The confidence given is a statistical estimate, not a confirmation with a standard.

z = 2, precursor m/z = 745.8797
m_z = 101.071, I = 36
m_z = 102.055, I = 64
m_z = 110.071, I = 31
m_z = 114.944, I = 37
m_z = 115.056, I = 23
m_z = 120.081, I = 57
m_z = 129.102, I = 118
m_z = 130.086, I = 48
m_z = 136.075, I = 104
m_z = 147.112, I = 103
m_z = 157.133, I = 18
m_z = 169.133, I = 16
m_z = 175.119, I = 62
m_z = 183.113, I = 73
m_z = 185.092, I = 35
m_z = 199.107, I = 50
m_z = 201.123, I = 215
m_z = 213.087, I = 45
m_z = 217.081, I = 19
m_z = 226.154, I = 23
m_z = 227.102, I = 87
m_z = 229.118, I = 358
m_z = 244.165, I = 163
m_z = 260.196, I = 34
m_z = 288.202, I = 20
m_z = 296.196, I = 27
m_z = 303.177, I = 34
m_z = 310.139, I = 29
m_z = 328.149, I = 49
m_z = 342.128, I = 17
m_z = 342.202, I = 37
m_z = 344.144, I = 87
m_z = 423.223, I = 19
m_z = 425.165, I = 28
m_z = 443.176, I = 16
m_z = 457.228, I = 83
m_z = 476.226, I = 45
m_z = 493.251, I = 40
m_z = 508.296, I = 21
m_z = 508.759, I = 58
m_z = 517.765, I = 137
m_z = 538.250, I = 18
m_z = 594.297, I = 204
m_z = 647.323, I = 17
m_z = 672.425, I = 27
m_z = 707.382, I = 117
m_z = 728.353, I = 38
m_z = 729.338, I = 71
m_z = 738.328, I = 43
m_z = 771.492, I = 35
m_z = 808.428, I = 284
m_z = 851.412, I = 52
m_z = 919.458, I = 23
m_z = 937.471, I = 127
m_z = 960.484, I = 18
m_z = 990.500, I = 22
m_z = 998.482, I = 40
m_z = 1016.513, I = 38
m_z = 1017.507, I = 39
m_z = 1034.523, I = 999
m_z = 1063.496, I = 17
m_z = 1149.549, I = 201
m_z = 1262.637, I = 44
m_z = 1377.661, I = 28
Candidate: LDIDPETITW[+3.9949]QR [probable]
Mods: oxidation to kynurenine on W10
Intensity explained: 72%
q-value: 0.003
Source protein: C-1-tetrahydrofolate synthase, cytoplasmic (MTHFD1, P11586)
Location: 521-532
Observed mass: 1489.745 Da
Explained peaks:
101.071  Q immonium
102.055  E immonium
175.119  y1
185.092  internal-DP-CO
199.107  internal-PE-CO
201.123  a2
213.087  internal-DP
227.102  internal-PE
229.118  b2
303.177  y2
310.139  internal-PET-H2O
328.149  internal-PET
342.128  internal-DPE
342.202  b3
344.144  internal-DID
443.176  internal-DPET
457.228  b4
476.226  y3-NH3
493.251  y3
508.759  y8-H2O^2+
517.765  y8^2+
594.297  y4
707.382  y5
808.428  y6
919.458  y7-H2O
937.471  y7
1016.513  y8-H2O
1034.523  y8
1149.549  y9
1262.637  y10
1377.661  y11

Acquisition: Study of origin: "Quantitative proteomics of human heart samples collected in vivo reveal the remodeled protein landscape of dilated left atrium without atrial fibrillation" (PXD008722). The sample originates from Homo sapiens. Experimental condition: material: right atrium biopsy; clinical group: mitral valve regurgitation; fraction: 12. Enzyme used for proteolysis: trypsin. The instrument was Q Exactive, and the fragmentation method was HCD.